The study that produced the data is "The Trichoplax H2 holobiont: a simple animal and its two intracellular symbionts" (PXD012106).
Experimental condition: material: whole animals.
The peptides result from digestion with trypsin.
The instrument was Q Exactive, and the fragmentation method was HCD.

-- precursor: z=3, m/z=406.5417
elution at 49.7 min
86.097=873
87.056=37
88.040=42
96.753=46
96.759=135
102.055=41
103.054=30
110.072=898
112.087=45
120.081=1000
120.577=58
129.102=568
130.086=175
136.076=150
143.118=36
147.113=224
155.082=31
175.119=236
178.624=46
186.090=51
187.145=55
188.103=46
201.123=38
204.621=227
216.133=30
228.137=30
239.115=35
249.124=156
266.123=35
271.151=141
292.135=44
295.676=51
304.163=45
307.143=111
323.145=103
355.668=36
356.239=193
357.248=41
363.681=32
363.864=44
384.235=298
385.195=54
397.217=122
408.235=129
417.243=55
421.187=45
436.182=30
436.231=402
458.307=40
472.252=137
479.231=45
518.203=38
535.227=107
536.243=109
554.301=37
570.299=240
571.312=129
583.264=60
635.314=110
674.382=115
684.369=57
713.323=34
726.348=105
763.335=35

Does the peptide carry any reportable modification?
Yes. Modification(s): carbamidomethylation on C9.

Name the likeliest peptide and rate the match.
RNIADLNNC[+57.0215]K, confident, 99%

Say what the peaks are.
[(147.113, "y1"), (307.143, "y2"), (421.187, "y3"), (535.227, "y4"), (763.335, "y6"), (271.151, "b2"), (384.235, "b3"), (228.137, "b4 2+"), (570.299, "b5"), (129.102, "y1-H2O"), (130.086, "y1-NH3"), (518.203, "y4-NH3"), (356.239, "a3"), (86.097, "immonium L/I"), (87.056, "immonium N"), (88.040, "immonium D"), (112.087, "immonium R-NH3")]

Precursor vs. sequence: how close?
Theoretical m/z 406.5400; mass error +4.1 ppm.

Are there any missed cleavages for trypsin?
1 in total, after R1.

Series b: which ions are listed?
b2, b3, b4 and b5.

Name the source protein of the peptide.
RNA helicase (TRIADDRAFT_51339, B3RIJ4, Trichoplax adhaerens), residues 186 to 195.